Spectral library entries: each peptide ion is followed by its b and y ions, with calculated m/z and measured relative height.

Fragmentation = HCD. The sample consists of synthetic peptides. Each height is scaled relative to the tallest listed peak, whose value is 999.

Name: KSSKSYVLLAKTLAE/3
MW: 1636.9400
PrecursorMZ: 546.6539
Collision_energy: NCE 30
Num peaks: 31
148.060 619 y(1)
216.134 70 b(2)
219.098 300 y(2)
303.166 50 b(3)
332.182 40 y(3)
341.182 80 b(6)++
373.226 80 y(7)++
390.716 260 b(7)++
429.768 40 y(8)++
431.261 120 b(4)
447.258 300 b(8)++
503.800 140 b(9)++
518.293 50 b(5)
539.319 20 b(10)++
561.324 280 y(5)
603.366 40 b(11)++
632.361 999 y(6)
653.890 90 b(12)++
668.398 20 y(12)++
681.357 150 b(6)
710.432 100 b(13)++
711.914 40 y(13)++
745.445 769 y(7)
745.951 160 b(14)++
755.430 120 y(14)++
780.425 390 b(7)
858.529 400 y(8)
893.509 280 b(8)
957.598 30 y(9)
1006.593 50 b(9)
1077.630 60 b(10)

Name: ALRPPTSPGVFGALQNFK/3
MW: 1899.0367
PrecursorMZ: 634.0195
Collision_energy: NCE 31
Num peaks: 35
147.113 80 y(1)
185.128 40 b(2)
294.181 80 y(2)
325.187 20 y(5)++
341.230 240 b(3)
360.706 10 y(6)++
362.211 30 b(7)++
389.216 30 y(7)++
408.224 210 y(3)
410.737 30 b(8)++
439.248 220 b(9)++
462.751 150 y(8)++
488.782 320 b(10)++
536.283 200 y(4)
562.317 80 b(11)++
589.322 140 y(11)++
590.827 70 b(12)++
626.346 90 b(13)++
636.383 100 b(6)
649.367 300 y(5)
682.888 20 b(14)++
720.404 270 y(6)
723.415 460 b(7)
777.425 999 y(7)
780.414 40 y(15)++
858.465 30 y(16)++
877.489 699 b(9)
924.494 669 y(8)
976.557 519 b(10)
1023.562 40 y(9)
1080.584 100 y(10)
1123.626 20 b(11)
1177.636 30 y(11)
1180.647 20 b(12)
1251.684 30 b(13)

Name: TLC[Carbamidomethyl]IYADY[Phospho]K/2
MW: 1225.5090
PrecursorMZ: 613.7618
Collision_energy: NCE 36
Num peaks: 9
147.113 140 y(1)
215.139 260 b(2)
375.170 210 b(3)
390.142 999 y(2)
505.169 549 y(3)
576.207 619 y(4)
739.270 899 y(5)
852.354 290 y(6)
1012.385 240 y(7)

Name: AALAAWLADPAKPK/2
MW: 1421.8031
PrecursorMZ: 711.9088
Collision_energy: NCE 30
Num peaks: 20
143.081 80 b(2)
147.113 430 y(1)
244.166 749 y(2)
256.166 749 b(3)
327.203 579 b(4)
372.261 100 y(3)
398.240 370 b(5)
513.293 180 y(9)++
540.350 999 y(5)
548.811 70 y(10)++
584.319 430 b(6)
640.872 110 y(12)++
655.377 260 y(6)
697.403 190 b(7)
726.414 559 y(7)
839.499 549 y(8)
883.467 150 b(9)
1025.578 759 y(9)
1096.615 440 y(10)
1167.652 170 y(11)

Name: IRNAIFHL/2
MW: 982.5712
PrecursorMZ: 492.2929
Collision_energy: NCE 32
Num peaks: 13
132.102 30 y(1)
269.161 290 y(2)
270.192 20 b(2)
384.235 20 b(3)
416.229 60 y(3)
426.746 140 b(7)++
435.751 160 y(7)++
455.272 90 b(4)
568.357 320 b(5)
714.393 20 y(6)
715.425 999 b(6)
852.484 40 b(7)
870.494 10 y(7)

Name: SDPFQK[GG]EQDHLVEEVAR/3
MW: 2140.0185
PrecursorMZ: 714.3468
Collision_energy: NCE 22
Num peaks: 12
203.066 222 b(2)
476.764 111 y(8)++
603.310 222 y(5)
662.828 333 y(11)++
702.378 333 y(6)
720.331 111 b(11)++
769.865 111 b(12)++
783.897 777 y(12)++
815.462 111 y(7)
847.926 666 y(13)++
921.461 444 y(14)++
969.987 999 y(15)++

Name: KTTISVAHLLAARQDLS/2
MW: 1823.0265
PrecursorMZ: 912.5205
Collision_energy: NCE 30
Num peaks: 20
110.071 250 H immonium
444.282 250 b(4)
618.321 125 y(5)
630.382 250 b(6)
689.358 250 y(6)
701.419 250 b(7)
760.395 500 y(7)
797.949 375 y(15)++
803.457 874 b(15)++
838.478 250 b(8)
848.473 500 y(16)++
859.999 624 b(16)++
873.479 874 y(8)
951.562 250 b(9)
986.563 624 y(9)
1064.646 250 b(10)
1123.622 999 y(10)
1194.659 874 y(11)
1293.727 375 y(12)
1380.759 500 y(13)